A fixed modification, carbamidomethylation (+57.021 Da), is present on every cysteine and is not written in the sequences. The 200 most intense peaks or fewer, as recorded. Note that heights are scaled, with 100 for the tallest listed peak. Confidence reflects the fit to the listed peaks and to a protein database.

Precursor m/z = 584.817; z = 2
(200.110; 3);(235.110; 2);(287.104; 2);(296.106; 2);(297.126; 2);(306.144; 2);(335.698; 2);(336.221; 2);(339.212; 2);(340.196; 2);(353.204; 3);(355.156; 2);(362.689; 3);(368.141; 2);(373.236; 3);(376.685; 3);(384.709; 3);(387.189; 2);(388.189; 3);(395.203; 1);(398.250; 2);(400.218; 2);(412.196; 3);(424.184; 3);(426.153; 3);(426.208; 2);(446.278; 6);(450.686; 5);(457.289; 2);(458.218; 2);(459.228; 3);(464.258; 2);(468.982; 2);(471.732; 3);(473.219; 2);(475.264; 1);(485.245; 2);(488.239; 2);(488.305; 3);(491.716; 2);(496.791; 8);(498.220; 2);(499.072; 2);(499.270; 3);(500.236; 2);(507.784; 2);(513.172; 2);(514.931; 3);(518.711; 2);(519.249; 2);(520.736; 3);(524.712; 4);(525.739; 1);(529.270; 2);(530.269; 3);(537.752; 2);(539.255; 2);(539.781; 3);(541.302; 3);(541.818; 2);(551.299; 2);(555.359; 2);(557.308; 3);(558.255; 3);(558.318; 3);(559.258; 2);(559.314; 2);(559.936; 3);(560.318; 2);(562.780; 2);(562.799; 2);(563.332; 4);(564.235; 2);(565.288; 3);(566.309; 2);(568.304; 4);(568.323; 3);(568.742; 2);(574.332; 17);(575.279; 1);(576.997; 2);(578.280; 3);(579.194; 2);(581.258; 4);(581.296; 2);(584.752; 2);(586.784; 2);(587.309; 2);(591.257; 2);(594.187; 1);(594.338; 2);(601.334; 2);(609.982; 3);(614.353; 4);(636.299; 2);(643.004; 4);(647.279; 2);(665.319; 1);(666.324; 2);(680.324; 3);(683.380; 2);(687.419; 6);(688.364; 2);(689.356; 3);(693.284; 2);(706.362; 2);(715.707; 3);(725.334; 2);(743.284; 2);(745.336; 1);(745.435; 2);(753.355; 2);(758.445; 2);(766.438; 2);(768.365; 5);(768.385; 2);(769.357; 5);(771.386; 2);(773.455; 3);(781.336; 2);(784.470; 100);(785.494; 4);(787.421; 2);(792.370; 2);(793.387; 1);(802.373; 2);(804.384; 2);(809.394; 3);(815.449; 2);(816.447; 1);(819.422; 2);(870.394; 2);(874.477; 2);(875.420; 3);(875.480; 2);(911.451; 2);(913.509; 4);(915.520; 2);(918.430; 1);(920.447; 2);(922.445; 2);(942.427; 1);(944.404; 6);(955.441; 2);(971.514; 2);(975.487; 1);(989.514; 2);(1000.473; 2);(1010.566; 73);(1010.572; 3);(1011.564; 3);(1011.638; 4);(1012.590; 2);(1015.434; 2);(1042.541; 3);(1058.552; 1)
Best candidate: SAPEPLQSAIR (prob. 99%)
PTMs: none; Chemical formula: C50H85N15O17; Calculated monoisotopic mass: 1167.6248 Da; Share of listed intensity explained: 41%; Species: Brucella abortus; Observed mass: 1167.619 Da; Stretches of unproven order: S8-R11
Annotation:
335.698 y6-NH3++
400.218 internal LQSA
446.278 y4
496.791 y9-H2O++
541.302 y10++
557.308 y5-NH3
574.332 y5
687.419 y6
784.470 y7
793.387 b8-NH3
913.509 y8
1010.566 y9
1011.564 y9 13C

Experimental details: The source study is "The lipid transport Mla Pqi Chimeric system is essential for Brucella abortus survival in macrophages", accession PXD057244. Sample: Brucella abortus. Conditions of this sample: material: cell lysate; extract: Strep-tag affinity pull-down of MpcA (MagStrep XT beads). For digestion, trypsin was used. The peptides were measured on timsTOF Pro.